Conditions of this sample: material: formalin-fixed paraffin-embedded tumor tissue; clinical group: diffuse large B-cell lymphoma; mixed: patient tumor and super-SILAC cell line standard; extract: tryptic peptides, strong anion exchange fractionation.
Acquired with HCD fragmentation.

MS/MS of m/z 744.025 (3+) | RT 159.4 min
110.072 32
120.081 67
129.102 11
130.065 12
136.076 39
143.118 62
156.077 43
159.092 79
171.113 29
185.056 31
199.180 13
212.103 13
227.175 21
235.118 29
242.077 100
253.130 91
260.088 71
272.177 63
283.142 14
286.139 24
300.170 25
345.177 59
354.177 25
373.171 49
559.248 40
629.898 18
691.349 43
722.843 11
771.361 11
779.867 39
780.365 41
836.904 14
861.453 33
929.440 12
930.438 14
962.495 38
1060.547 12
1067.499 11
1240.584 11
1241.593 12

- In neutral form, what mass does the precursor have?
  Evaluating 3 × (m/z − 1.00728) gives 2229.053 Da.

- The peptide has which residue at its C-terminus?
  H = histidine.

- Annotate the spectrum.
  * 242.077 = b3-H2O
* 253.130 = y2
* 159.092 = Imm-W
* 260.088 = b3
* 120.081 = Imm-F
* 272.177 = internal IW-CO
* 143.118 = internal GI-CO
* 345.177 = a4
* 373.171 = b4
* 691.349 = y6
* 156.077 = y1
* 780.365 = y14++ iso1
* 559.248 = b5
* 136.076 = Imm-Y
* 779.867 = y14++
* 962.495 = y9
* 861.453 = y8
* 110.072 = Imm-H
* 185.056 = b2-H2O
* 171.113 = internal GI
* 235.118 = y2-H2O
* 354.177 = y3
* 300.170 = internal IW
* 930.438 = b17-NH3++
* 1241.593 = y11 iso1
* 929.440 = y16++
* 722.843 = y13++
* 771.361 = y14-NH3++
* 1240.584 = y11

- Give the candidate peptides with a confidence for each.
  #1 DSGIWINGFDYTGISHITPH: confident

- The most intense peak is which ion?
  The signal at m/z 242.077 is annotated b3-H2O: the first 3 residues (DSG), charge 1+ after loss of water.

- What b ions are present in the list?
  b3, b4 and b5.